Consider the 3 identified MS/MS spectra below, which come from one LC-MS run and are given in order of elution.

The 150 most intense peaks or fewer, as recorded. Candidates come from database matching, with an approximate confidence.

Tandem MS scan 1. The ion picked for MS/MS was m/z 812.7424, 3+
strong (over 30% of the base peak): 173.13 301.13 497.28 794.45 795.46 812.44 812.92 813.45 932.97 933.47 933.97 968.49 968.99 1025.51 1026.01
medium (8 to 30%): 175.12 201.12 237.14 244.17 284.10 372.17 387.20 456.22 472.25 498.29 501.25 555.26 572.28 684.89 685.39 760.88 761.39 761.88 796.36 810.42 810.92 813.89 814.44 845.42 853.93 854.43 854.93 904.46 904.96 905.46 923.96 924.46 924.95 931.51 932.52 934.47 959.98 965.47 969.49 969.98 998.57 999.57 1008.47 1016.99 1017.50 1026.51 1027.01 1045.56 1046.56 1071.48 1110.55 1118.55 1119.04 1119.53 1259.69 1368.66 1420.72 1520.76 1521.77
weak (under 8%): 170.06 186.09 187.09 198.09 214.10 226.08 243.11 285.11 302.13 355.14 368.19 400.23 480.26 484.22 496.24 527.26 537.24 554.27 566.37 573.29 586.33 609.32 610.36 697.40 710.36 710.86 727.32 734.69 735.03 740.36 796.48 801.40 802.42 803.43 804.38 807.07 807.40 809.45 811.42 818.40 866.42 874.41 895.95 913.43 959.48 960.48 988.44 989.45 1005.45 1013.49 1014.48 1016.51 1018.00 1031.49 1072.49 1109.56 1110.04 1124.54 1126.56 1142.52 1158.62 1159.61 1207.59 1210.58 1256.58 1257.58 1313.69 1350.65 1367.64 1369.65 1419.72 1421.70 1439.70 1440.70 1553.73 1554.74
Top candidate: SLWNAGTSVTC[Carbamidomethyl]TLNHPSLPPQR
Match probability: 0.99
Runners-up: none close
Interpreted peaks: y4 497.28, y7 794.45, y17++ 932.97, y17++ M+1 933.47, y7 M+1 795.46, a2 173.13, y18++ M+1 968.99, y18++ 968.49, y19++ 1025.51, y17++ M+2 933.97, y19++ M+1 1026.01, int WN 301.13, y15++ M+1 854.43, y13++ 760.88, y15++ 853.93, y4 M+1 498.29, b5 572.28, y8 931.51, y18++ M+2 969.49, y19++ M+2 1026.51, y9 1045.56, b2 201.12, y13++ M+1 761.39, y16++ 904.46, y14++ 810.42, y1 175.12, y17++ M+3 934.47, b3 387.20, y16++ M+1 904.96, y8 M+1 932.52, y15++ M+2 854.93, y19-NH3++ 1016.99, y9 M+1 1046.56, y17-NH3++ 924.46, int WNA 372.17, y14++ M+1 810.92, b4 501.25, y13 1520.76, y18-NH3++ 959.98, y20++ M+1 1119.04, b5-NH3 555.26, y20++ 1118.55, y17-H2O++ 923.96, y11 1259.69, y15-NH3++ 845.42, y17-NH3++ M+1 924.95, y12 M+1 1420.72, y16++ M+2 905.46, y19++ M+3 1027.01, y20-NH3++ M+1 1110.55, y13 M+1 1521.77, b5 M+1 573.29, int NAG 243.11, p-NH3+++ M+1 807.40, y6 697.40, b4-NH3 484.22, y18-H2O++ 959.48, y12 1419.72, y14++ M+2 811.42, y19-H2O++ 1016.51, y12++ M+1 710.86, y18-NH3++ M+1 960.48, y12++ 710.36, y16-NH3++ 895.95, int NA 186.09, y4-NH3 480.26, y3 400.23, p-NH3+++ 807.07, int WN M+1 302.13, y20-NH3++ 1110.04, b5-H2O 554.27

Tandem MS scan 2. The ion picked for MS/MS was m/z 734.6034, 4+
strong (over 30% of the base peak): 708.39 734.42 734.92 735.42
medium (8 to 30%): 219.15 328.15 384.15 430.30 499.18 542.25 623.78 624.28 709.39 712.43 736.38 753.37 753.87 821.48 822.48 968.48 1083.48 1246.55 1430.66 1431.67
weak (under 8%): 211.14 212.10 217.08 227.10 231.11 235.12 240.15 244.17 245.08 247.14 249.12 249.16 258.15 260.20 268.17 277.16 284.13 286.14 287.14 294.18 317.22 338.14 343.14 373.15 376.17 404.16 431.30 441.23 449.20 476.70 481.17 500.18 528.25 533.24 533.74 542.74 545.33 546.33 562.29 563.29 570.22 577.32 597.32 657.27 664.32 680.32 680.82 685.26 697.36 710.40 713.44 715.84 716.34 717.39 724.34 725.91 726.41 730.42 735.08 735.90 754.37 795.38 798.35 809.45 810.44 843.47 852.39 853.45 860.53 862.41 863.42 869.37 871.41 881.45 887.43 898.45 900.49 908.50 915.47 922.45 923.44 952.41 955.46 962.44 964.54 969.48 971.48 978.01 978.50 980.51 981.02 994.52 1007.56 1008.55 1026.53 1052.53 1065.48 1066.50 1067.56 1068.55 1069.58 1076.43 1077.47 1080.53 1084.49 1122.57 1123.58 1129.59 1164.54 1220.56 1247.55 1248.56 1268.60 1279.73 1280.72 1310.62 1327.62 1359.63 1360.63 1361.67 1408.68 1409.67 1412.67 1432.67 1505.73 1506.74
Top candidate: YTHGHGSETLYLAPGGGDDWIYDLGIK
Match probability: 0.99
Runners-up: none close
Interpreted peaks: y6 708.39, int PGGGDD 499.18, y7 821.48, b13 1430.66, y4 430.30, y6 M+1 709.39, b11++ 623.78, b11 1246.55, b13 M+1 1431.67, b11++ M+1 624.28, b10 1083.48, int PGGGD 384.15, y14++ 753.37, b10++ 542.25, y14++ M+1 753.87, y7 M+1 822.48, y5 545.33, y8 1007.56, b12++ 680.32, b10 M+1 1084.49, b10++ M+1 542.74, y25-NH3++ 1327.62, b12 1359.63, y3 317.22, b11 M+1 1247.55, b13++ M+1 716.34, y6 M+2 710.40, int PGG 212.10, int PGGGDD M+1 500.18, y9 1122.57, b10-H2O 1065.48, b12 M+1 1360.63, y13 1408.68, b10-H2O++ 533.24, b13 M+2 1432.67, y13 M+1 1409.67, b9-H2O++ 476.70, b13-H2O 1412.67, y14++ M+2 754.37, b12++ M+1 680.82, y2 260.20, b13++ 715.84, b11 M+2 1248.56, y14 1505.73, int YDLG 449.20, y9 M+1 1123.58, y4 M+1 431.30, b10-H2O++ M+1 533.74, int DLG 286.14, y14 M+1 1506.74, y5 M+1 546.33

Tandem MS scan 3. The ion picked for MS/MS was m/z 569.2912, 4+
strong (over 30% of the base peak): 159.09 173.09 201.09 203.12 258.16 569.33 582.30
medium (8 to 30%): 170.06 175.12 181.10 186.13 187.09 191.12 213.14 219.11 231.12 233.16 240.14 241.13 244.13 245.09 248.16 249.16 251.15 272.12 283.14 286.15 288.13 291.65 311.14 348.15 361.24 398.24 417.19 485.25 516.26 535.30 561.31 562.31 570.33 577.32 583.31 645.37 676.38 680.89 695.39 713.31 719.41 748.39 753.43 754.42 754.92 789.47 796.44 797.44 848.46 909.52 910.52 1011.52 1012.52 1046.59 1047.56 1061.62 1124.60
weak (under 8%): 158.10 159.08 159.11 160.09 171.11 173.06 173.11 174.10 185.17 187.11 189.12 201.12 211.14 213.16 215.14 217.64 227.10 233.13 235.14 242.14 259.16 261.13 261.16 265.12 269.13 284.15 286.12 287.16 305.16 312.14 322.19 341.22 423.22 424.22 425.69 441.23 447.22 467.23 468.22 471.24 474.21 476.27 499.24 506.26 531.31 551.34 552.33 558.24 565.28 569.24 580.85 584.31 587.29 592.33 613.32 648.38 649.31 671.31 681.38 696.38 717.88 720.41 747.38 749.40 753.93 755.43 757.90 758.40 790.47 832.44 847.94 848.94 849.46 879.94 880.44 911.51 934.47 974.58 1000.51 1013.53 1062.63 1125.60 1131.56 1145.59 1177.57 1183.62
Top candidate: WVMVPM[Oxidation]MSLHHLTIPYFR
Match probability: 0.85
Runners-up: WVMVPMM[Oxidation]SLHHLTIPYFR (prob. 0.10)
The fragments leave the site open.
Interpreted peaks for the leading candidate: y4 582.30, Imm-W 159.09, a2 258.16, y4 M+1 583.31, y6 796.44, y4-NH3++ 283.14, b2 286.15, y1 175.12, y7 909.52, y3 485.25, y6 M+1 797.44, y8 1046.59, y5 695.39, y7 M+1 910.52, y4++ 291.65, b3 417.19, int PM[Oxidation]MSLH 713.31, b4 516.26, Imm-W M+1 160.09, y2 322.19, y4-NH3 565.28, y14++ M+1 880.44, a2 M+1 259.16, y9 1183.62, y14-CH4SO++ 847.94, y12++ 757.90, y14++ 879.94, y2-NH3 305.16, b5 613.32, y3-NH3 468.22, y4 M+2 584.31, b2 M+1 287.16, y9++ 592.33, y12++ M+1 758.40

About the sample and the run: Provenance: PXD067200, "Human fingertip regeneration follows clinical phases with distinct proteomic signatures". Source organism: Homo sapiens. The sample: material: wound fluid; clinical group: fingertip amputation wound; treatment: silicone finger cap. Proteolysis was carried out with trypsin. Spectrometer: Q Exactive HF.